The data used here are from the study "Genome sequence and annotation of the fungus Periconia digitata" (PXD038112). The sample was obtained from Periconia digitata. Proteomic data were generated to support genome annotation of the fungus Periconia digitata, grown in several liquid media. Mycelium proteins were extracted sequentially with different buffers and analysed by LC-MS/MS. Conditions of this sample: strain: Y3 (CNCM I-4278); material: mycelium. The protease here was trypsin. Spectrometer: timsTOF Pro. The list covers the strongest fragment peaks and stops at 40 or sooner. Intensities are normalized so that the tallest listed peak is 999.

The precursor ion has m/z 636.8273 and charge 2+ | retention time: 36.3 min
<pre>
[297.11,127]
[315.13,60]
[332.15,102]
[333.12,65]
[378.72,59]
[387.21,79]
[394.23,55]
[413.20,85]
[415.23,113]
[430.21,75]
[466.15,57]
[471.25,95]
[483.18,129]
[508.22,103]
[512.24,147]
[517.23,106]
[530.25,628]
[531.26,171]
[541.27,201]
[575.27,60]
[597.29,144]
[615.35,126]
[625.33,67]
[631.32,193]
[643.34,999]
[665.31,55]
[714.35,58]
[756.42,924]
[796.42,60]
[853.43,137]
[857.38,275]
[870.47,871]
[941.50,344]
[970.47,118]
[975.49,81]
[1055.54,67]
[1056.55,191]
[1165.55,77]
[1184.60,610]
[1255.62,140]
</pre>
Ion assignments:
332.15: y3
517.23: y5
415.23: b4
530.25: b5
643.34: b6
756.42: b7
870.47: b8
941.50: b9
1055.54: b10
315.13: y3-NH3
512.24: b5-H2O
625.33: b6-H2O
853.43: b8-NH3
615.35: a6
Candidates, best first: {"PAFVDIINANQA": "99%"}
Calculated monoisotopic mass: 1271.6510 Da | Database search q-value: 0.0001 | From protein: Triosephosphate isomerase (PDIGIT_LOCUS14128, A0A9W4XWJ0) | Species: Periconia digitata | Neutral mass: 1271.640 Da